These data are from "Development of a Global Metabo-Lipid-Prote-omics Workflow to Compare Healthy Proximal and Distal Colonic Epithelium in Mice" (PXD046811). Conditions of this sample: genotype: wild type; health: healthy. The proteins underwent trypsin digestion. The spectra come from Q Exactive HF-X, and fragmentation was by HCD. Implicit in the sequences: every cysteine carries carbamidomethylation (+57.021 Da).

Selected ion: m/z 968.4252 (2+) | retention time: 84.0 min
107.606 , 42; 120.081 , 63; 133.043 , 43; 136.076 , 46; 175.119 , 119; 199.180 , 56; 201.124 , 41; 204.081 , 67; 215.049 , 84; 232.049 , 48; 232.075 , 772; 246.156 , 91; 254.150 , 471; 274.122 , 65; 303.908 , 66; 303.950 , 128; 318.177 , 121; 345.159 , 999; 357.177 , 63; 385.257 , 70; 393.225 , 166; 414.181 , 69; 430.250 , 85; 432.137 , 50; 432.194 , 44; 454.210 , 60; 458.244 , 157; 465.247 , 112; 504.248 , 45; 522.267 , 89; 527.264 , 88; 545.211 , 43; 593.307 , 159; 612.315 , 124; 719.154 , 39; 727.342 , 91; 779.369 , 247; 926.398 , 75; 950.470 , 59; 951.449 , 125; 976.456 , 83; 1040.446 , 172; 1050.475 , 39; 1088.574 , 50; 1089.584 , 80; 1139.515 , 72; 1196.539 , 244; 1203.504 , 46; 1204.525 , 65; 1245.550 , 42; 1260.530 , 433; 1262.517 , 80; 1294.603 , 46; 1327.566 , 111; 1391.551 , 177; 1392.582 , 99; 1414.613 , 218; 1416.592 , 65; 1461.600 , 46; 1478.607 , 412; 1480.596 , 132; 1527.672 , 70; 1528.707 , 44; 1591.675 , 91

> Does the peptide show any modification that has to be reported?
Yes, modified as follows: oxidation on M10.

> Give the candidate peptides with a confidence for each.
ACLISMGYNM[+15.9949]GEAEFAR (almost certain, 99%)

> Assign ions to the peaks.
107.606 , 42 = ?; 120.081 , 63 = immonium F; 133.043 , 43 = immonium C(cam); 136.076 , 46 = immonium Y; 175.119 , 119 = y1; 199.180 , 56 = ?; 201.124 , 41 = int. IS; 204.081 , 67 = a2; 215.049 , 84 = ?; 232.049 , 48 = ?; 232.075 , 772 = b2; 246.156 , 91 = y2; 254.150 , 471 = ?; 274.122 , 65 = int. CL; 303.908 , 66 = ?; 303.950 , 128 = ?; 318.177 , 121 = ?; 345.159 , 999 = b3; 357.177 , 63 = ?; 385.257 , 70 = ?; 393.225 , 166 = y3; 414.181 , 69 = ?; 430.250 , 85 = a4; 432.137 , 50 = ?; 432.194 , 44 = ?; 454.210 , 60 = ?; 458.244 , 157 = b4; 465.247 , 112 = ?; 504.248 , 45 = ?; 522.267 , 89 = y4; 527.264 , 88 = b5-H2O; 545.211 , 43 = ?; 593.307 , 159 = y5; 612.315 , 124 = ?; 719.154 , 39 = ?; 727.342 , 91 = ?; 779.369 , 247 = y7; 926.398 , 75 = y8; 950.470 , 59 = ?; 951.449 , 125 = ?; 976.456 , 83 = ?; 1040.446 , 172 = y9; 1050.475 , 39 = ?; 1088.574 , 50 = ?; 1089.584 , 80 = ?; 1139.515 , 72 = y10-CH4SO; 1196.539 , 244 = y11-CH4SO; 1203.504 , 46 = y10; 1204.525 , 65 = ?; 1245.550 , 42 = ?; 1260.530 , 433 = y11; 1262.517 , 80 = ?; 1294.603 , 46 = ?; 1327.566 , 111 = y12-CH4SO; 1391.551 , 177 = ?; 1392.582 , 99 = ?; 1414.613 , 218 = y13-CH4SO; 1416.592 , 65 = ?; 1461.600 , 46 = ?; 1478.607 , 412 = y13; 1480.596 , 132 = ?; 1527.672 , 70 = ?; 1528.707 , 44 = ?; 1591.675 , 91 = y14

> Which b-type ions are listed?
b2, b3 and b4.

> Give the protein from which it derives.
F-actin cross-linking protein (Actn1, A1BN54), residues 773 to 789.